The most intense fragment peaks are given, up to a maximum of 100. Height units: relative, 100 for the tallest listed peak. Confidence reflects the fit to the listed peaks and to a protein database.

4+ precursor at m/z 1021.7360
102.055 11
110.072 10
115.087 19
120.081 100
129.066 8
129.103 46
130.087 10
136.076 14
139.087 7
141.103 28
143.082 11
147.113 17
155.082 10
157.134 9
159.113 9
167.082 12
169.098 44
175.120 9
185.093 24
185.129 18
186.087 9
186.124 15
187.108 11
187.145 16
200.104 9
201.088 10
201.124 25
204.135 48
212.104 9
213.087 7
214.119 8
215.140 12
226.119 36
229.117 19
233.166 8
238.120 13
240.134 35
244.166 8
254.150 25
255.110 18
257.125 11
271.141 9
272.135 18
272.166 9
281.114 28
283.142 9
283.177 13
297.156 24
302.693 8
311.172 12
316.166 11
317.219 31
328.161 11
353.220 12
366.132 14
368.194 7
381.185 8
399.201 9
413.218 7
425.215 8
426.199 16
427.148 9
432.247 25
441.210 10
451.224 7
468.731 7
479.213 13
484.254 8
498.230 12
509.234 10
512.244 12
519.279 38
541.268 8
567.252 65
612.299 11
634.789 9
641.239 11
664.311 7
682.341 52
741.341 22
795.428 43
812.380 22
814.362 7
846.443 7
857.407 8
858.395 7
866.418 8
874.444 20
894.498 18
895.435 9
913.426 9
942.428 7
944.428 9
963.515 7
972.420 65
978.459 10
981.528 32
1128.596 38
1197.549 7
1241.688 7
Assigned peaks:
* 147.113 = y1 +K
* 204.135 = y2 +G
* 317.219 = y3 +I
* 159.113 = y3++
* 432.247 = y4 +D
* 519.279 = y5 +S
* 682.341 = y6 +Y
* 795.428 = y7 +L
* 894.498 = y8 +V
* 981.528 = y9 +S
* 1128.596 = y10 +F
* 1241.688 = y11 +L
* 272.135 = b2 +DR
* 498.230 = b4 +PE
* 972.420 = b8
* 634.789 = b11++ +PQA
* 814.362 = b14++ +ETE
* 129.103 = y1-H2O
* 130.087 = y1-NH3
* 186.124 = y2-H2O
* 187.108 = y2-NH3
* 963.515 = y9-H2O
* 255.110 = b2-NH3
* 567.252 = b5-H3PO4
* 664.311 = b6-H3PO4
* 381.185 = b7-H3PO4++
* 874.444 = b8-H3PO4
* 866.418 = b16-H3PO4++
* 944.428 = a8
* 155.082 = int. PG
* 187.145 = int. TL-CO
* 200.104 = int. QA
* 201.088 = int. AE
* 201.124 = int. DI-CO
* 215.140 = int. TL
* 226.119 = int. PQ
* 229.117 = int. DI
* 283.177 = int. PGK
* 297.156 = int. PQA
* 366.132 = int. YSD
* 426.199 = int. PQAE
* 479.213 = int. LYSD
* 612.299 = int. PGKEEA
* 102.055 = Imm-E
* 120.081 = Imm-F
* 136.076 = Imm-Y
Best match: DRPES(+79.97)PPLPQAETETTPGKEEAEATTLFSVLYSDIGK
Posterior probability: 99%
Chemical formula: C175H276N43O67P | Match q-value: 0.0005 | Taxon: Neurospora crassa | Observed mass: 4082.915 Da | Order taken from the database: D1-R2, P3-E4, S5-L8, P9-A11, E12-E14, T15-T26

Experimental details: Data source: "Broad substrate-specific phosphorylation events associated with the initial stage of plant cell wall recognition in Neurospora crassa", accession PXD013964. Source species: Neurospora crassa. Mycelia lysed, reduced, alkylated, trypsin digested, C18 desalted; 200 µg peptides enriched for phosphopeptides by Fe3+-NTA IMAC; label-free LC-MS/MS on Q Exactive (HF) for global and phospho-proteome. Sample details: strain: FGSC 2489; genotype: wild type; medium: Vogel's salts, pre-grown on 2% sucrose; treatment: D-xylose; dose: 2 mM; time: 2 minute; extract: IMAC phosphopeptide enrichment. The digestion used trypsin.